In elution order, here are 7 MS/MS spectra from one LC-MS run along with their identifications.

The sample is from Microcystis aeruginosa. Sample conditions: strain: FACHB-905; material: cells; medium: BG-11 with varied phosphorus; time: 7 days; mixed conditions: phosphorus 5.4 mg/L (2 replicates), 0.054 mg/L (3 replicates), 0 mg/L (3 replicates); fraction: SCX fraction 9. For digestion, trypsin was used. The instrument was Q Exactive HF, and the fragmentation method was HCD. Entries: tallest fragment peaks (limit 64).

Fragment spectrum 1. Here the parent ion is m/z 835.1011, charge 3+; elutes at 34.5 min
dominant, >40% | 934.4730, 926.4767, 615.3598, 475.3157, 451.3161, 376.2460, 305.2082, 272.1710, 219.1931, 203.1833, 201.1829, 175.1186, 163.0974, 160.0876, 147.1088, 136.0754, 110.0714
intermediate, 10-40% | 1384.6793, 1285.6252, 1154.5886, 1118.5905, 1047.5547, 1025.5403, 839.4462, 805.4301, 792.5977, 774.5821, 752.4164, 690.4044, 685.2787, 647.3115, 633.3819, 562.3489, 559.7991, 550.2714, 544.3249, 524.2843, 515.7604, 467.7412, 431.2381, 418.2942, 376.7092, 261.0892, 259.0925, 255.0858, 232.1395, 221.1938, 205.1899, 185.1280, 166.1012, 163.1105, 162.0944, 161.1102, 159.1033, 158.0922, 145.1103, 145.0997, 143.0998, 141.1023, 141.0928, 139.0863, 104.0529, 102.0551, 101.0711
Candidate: (+304.21)-AVSAGN(+0.98)EIAVMEVSSHALAQGR picked at isotope +1, 90%
Mods: an iTRAQ 8-plex tag on the N-terminus and deamidation on N6
Chemical formula: C98[13C]7H176N31[15N]O36S
Calculated monoisotopic mass: 2501.2851 Da
Source protein: UDP-N-acetylmuramoyl-L-alanyl-D-glutamate--2,6-diaminopimelate ligase (murE, B0JYD6)
Protein positions: 173-194
Protein's organism: Microcystis aeruginosa
Assigned peaks: 175.12: y1 | 232.14: y2 | 431.24: y4 | 544.32: y5 | 615.36: y6 | 752.42: y7 | 376.71: y7²⁺ | 839.45: y8 | 926.48: y9 | 1025.54: y10 | 1154.59: y11 | 1285.63: y12 | 1384.68: y13 | 376.25: b1 | 475.32: b2 | 562.35: b3 | 633.38: b4 | 690.40: b5 | 805.43: b6 | 934.47: b7 | 1047.55: b8 | 1118.59: b9 | 158.09: y1-NH3 | 185.13: int(IA) | 261.09: int(ME) | 101.07: imm Q | 102.06: imm E | 104.05: imm M | 110.07: imm H

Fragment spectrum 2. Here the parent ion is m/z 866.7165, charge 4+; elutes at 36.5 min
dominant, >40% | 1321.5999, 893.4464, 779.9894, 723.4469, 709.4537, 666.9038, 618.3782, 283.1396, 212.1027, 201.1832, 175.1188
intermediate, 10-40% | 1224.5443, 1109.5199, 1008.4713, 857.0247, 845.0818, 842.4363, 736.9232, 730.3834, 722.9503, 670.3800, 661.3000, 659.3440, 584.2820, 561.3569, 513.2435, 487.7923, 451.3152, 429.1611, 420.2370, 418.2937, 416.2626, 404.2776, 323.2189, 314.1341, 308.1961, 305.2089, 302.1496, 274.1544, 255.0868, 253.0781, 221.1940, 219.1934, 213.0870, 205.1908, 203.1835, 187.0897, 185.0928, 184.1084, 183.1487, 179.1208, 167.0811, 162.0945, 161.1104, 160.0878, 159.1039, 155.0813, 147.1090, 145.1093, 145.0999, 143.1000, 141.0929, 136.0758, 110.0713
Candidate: (+304.21)-VLGK(+304.21)DNPIIPGFPNAPDTDYANEQLR picked at isotope +1, 90% / (+304.21)-VLGK(+304.21)DNPIIPGFPN(+0.98)APDTDYANEQLR, 10%
Deamidation and a 13C precursor both add about 1 Da.
Mods: an iTRAQ 8-plex tag on the N-terminus and an iTRAQ 8-plex tag on K4
Chemical formula: C141[13C]14H244N40[15N]2O47
Calculated monoisotopic mass: 3461.8404 Da
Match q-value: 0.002
Source protein: L-glutamate gamma-semialdehyde dehydrogenase (putA, B0JY14)
Protein positions: 458-483
Protein's organism: Microcystis aeruginosa
Assigned peaks (first sequence): 175.12: y1 | 416.26: y3 | 659.34: y5 | 730.38: y6 | 893.45: y7 | 1008.47: y8 | 1109.52: y9 | 1224.54: y10 | 1321.60: y11 | 661.30: y11²⁺ | 404.28: b1 | 561.36: b5²⁺ | 618.38: b6²⁺ | 666.90: b7²⁺ | 723.45: b8²⁺ | 779.99: b9²⁺ | 857.02: b11²⁺ | 155.08: int(PG) | 184.11: int(NP-CO) | 185.09: int(PD-CO) | 212.10: int(NP) | 213.09: int(PD) | 283.14: int(PNA) | 302.15: int(PGF) | 314.13: int(PDT) | 429.16: int(PDTD) | 513.24: int(PGFPN) | 584.28: int(PGFPNA) | 136.08: imm Y | 305.21: tag ion

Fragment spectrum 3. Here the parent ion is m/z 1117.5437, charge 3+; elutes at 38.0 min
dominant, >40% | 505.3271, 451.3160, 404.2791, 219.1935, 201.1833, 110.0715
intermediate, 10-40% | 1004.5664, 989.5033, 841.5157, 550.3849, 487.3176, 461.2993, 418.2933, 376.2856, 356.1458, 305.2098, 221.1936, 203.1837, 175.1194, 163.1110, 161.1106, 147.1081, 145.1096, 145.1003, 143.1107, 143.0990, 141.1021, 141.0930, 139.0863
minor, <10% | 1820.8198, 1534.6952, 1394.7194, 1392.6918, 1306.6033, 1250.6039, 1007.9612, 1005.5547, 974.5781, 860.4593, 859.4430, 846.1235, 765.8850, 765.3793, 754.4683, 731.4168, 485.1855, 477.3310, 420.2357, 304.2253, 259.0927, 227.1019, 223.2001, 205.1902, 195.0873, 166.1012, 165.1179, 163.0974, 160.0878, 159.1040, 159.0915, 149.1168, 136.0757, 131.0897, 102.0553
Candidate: (+304.21)-VTPEEEMEGLDVGEHGMEAYSGFVK(+304.21) picked at isotope +2, 99%
Mods: an iTRAQ 8-plex tag on the N-terminus and an iTRAQ 8-plex tag on K25
Chemical formula: C132[13C]14H226N34[15N]2O49S2
Calculated monoisotopic mass: 3347.6151 Da
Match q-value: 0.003
Source protein: Ammonium transporter (MAE_40010, B0JQV4)
Protein positions: 432-456
Protein's organism: Microcystis aeruginosa
Assigned peaks: 451.32: y1 | 550.38: y2 | 754.47: y4 | 841.52: y5 | 1004.57: y6 | 1392.69: y10 | 765.38: y11²⁺ | 404.28: b1 | 505.33: b2 | 731.42: b4 | 860.46: b5 | 989.50: b6 | 1306.60: b9 | 1534.70: b11 | 487.32: b2-H2O | 376.29: a1 | 477.33: a2 | 356.15: int(PEE) | 485.19: int(PEEE) | 102.06: imm E | 110.07: imm H | 136.08: imm Y | 305.21: tag ion | 765.89: y11²⁺ iso1

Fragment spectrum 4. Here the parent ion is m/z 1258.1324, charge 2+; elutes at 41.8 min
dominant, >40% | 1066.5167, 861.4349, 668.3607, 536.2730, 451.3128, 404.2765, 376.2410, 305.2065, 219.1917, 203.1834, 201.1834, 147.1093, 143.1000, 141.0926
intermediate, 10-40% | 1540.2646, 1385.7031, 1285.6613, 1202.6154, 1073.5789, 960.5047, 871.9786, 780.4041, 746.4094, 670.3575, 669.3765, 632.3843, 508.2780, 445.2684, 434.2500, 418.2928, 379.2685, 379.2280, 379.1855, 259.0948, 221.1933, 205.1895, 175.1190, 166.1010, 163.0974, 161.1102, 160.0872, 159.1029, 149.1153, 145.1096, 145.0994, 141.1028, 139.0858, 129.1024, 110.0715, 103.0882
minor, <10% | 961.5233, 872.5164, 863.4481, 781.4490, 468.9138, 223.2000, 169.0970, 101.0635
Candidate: (+304.21)-AC(+57.02)PLDVLEM(+15.99)VPWDGC(+57.02)K(+304.21) picked at isotope +1, 99%
Mods: an iTRAQ 8-plex tag on the N-terminus, carbamidomethylation on C2, oxidation on M9, carbamidomethylation on C15 and an iTRAQ 8-plex tag on K16
Chemical formula: C96[13C]14H176N26[15N]2O32S3
Calculated monoisotopic mass: 2513.2578 Da
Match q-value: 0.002
Source protein: Photosystem I iron-sulfur center (psaC, B0JJ37)
Protein positions: 20-35
Protein's organism: Microcystis aeruginosa
Assigned peaks: 451.31: y1 | 668.36: y3 | 1066.52: y6 | 376.24: b1 | 536.27: b2 | 746.41: b4 | 861.43: b5 | 960.50: b6 | 1073.58: b7 | 1202.62: b8 | 1285.66: b9-CH4SO | 508.28: a2 | 305.21: tag ion

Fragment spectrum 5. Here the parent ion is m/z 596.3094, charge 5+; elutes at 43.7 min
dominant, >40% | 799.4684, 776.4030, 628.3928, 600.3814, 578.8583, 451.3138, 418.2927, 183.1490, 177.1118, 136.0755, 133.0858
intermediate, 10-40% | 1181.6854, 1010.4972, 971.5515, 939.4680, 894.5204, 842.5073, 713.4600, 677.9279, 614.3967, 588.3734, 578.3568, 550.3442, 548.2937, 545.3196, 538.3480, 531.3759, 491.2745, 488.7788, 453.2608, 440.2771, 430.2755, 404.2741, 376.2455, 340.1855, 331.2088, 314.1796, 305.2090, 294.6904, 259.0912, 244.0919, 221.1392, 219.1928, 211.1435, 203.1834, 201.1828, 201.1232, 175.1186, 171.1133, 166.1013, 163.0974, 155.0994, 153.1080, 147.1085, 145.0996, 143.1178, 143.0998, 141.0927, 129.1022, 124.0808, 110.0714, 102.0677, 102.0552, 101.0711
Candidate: (+304.21)-AN(+0.98)GLDYAFTQGEDTVLASMVHK(+304.21) picked at isotope +1, 85% / something unlisted, 15%
Mods: an iTRAQ 8-plex tag on the N-terminus, deamidation on N2 and an iTRAQ 8-plex tag on K22
Chemical formula: C117[13C]14H206N32[15N]2O42S
Calculated monoisotopic mass: 2975.5160 Da
Source protein: Light-independent protochlorophyllide reductase subunit N (chlN, B0JVB3)
Protein positions: 137-158
Protein's organism: Microcystis aeruginosa
Assigned peaks: 451.31: y1 | 588.37: y2 | 294.69: y2²⁺ | 453.26: y5²⁺ | 488.78: y6²⁺ | 545.32: y7²⁺ | 376.25: b1 | 491.27: b2 | 548.29: b3 | 776.40: b5 | 939.47: b6 | 1010.50: b7 | 101.07: imm Q | 102.06: imm E | 110.07: imm H | 136.08: imm Y | 305.21: tag ion

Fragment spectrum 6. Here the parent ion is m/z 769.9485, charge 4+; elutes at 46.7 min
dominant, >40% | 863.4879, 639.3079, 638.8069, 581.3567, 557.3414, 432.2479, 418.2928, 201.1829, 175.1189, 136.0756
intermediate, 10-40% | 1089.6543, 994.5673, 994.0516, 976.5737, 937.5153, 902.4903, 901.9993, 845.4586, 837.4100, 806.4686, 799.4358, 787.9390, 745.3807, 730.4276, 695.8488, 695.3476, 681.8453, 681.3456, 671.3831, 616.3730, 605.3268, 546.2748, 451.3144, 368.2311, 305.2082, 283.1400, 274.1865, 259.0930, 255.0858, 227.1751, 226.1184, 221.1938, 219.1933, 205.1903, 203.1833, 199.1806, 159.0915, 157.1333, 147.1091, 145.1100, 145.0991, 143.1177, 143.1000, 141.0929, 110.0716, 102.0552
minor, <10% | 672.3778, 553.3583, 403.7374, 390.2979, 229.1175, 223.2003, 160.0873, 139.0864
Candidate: (+304.21)-IYPQGILIAIDDLDK(+304.21)QNPSVVR picked at isotope +1, 99%
Mods: an iTRAQ 8-plex tag on the N-terminus and an iTRAQ 8-plex tag on K15
Chemical formula: C125[13C]14H231N35[15N]2O40
Calculated monoisotopic mass: 3074.7589 Da
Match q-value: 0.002
Source protein: Orc1-like AAA ATPase domain-containing protein (MAE_46110, B0JUI5)
Protein positions: 181-202
Protein's organism: Microcystis aeruginosa
Assigned peaks: 175.12: y1 | 274.19: y2 | 557.34: y5 | 671.38: y6 | 799.44: y7 | 616.37: y8²⁺ | 730.43: y10²⁺ | 787.94: y11²⁺ | 845.46: y12²⁺ | 902.00: y13²⁺ | 937.52: y14²⁺ | 994.05: y15²⁺ | 418.29: b1 | 581.36: b2 | 806.47: b4 | 863.49: b5 | 976.57: b6 | 1089.65: b7 | 390.30: a1 | 553.36: a2 | 199.18: int(IL-CO) | 226.12: int(PQ) | 227.18: int(IL) | 229.12: int(ID) | 283.14: int(PQG) | 136.08: imm Y

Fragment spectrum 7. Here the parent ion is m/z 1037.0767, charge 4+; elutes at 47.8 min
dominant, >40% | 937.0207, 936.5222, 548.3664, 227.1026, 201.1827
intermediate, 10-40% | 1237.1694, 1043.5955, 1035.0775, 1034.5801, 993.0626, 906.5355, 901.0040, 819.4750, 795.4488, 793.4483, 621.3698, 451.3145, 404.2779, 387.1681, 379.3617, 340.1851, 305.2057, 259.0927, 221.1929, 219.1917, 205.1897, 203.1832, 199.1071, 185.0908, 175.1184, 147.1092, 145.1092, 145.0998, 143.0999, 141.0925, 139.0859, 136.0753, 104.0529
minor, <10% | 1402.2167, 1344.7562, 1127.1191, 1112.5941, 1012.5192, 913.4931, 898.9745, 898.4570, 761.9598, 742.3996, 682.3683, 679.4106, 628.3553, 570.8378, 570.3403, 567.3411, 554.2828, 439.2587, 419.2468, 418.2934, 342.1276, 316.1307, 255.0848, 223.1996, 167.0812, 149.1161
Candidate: (+304.21)-NNIK(+304.21)YPLADYALTPSMAIVDPELVLNMPK(+304.21) picked at isotope +2, 90%
Mods: an iTRAQ 8-plex tag on the N-terminus, an iTRAQ 8-plex tag on K4 and an iTRAQ 8-plex tag on K29
Chemical formula: C168[13C]21H308N43[15N]3O52S2
Calculated monoisotopic mass: 4142.2928 Da
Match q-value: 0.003
Source protein: Aldehyde-alcohol dehydrogenase (MAE_49340, B0JW13)
Protein positions: 613-641
Protein's organism: Microcystis aeruginosa
Assigned peaks: 451.31: y1 | 548.37: y2 | 679.41: y3 | 793.45: y4 | 906.54: y5 | 419.25: b1 | 621.37: b5²⁺ | 761.96: b8²⁺ | 819.48: b9²⁺ | 901.00: b10²⁺ | 936.52: b11²⁺ | 993.06: b12²⁺ | 1043.60: b13²⁺ | 1034.58: b13-H2O²⁺ | 1035.08: b13-NH3²⁺ | 1127.12: b15-NH3²⁺ | 316.13: int(PSM) | 340.19: int(PEL) | 342.13: int(DPE) | 387.17: int(PSMA) | 104.05: imm M | 136.08: imm Y | 937.02: b11²⁺ iso1